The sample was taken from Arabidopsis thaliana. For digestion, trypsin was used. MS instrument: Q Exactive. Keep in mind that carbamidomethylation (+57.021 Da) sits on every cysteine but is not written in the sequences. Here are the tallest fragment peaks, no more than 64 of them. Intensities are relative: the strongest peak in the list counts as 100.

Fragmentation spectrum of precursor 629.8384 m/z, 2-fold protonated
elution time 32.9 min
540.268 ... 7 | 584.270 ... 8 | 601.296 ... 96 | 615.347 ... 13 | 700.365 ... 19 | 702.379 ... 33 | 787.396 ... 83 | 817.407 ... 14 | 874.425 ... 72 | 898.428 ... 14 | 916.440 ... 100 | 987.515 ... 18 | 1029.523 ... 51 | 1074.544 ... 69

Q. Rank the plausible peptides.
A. AISLGDSPTLER
Match confidence: 99%

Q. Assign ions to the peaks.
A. [(615.347, "y5"), (702.379, "y6"), (817.407, "y7"), (874.425, "y8"), (987.515, "y9"), (1074.544, "y10")]

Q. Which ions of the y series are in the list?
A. y5, y6, y7, y8, y9 and y10.